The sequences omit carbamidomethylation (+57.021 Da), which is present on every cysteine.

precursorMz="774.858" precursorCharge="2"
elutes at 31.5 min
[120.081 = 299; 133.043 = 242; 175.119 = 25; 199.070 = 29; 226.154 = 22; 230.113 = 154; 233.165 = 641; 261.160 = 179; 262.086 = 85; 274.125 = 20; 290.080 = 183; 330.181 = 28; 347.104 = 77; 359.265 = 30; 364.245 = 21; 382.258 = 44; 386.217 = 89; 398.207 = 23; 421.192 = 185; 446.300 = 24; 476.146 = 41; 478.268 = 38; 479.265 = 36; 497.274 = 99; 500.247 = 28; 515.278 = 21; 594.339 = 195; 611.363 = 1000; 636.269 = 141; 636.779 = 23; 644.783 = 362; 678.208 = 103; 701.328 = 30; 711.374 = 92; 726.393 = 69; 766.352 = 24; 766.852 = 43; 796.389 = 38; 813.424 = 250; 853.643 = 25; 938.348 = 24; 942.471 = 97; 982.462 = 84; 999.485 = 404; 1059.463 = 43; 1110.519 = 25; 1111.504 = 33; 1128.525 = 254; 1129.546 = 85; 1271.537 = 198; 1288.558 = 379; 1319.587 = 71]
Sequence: FICEGESDPKRPN
How sure: 99%
Formula: C65H101N19O23S; Calculated mass: 1547.7038 Da; Bond coverage: 10 of 12; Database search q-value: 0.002; Observed mass: 1547.701 Da; Cleavage: one end was not made by the enzyme; Order not fixed by the main ion series: P9-K10, P12-N13
Peak identities:
120.081: F immonium
133.043: C(cam) immonium
226.154: int PK
230.113: y2
233.165: a2
261.160: b2
262.086: int CE-CO
290.080: int CE
347.104: int CEG
382.258: int PKR
386.217: y3
398.207: y7-H2O++
421.192: b3
476.146: int CEGE
500.247: y9++
594.339: y5-NH3
611.363: y5
636.269: y11-NH3++
644.783: y11++
701.328: y12++
726.393: y6
766.352: prec-NH3++
766.852: prec-NH3++ isotope
796.389: y7-NH3
813.424: y7
938.348: b8
942.471: y8
982.462: y9-NH3
999.485: y9
1110.519: y10-H2O
1111.504: y10-NH3
1128.525: y10
1271.537: y11-NH3
1288.558: y11
1319.587: b11

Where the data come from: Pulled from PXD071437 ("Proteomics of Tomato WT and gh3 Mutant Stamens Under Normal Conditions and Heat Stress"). Sample: Solanum lycopersicum. The sample: strain: Micro-Tom; material: stamens from 10 mm floral buds. Proteins were digested with trypsin. Acquired on Q Exactive.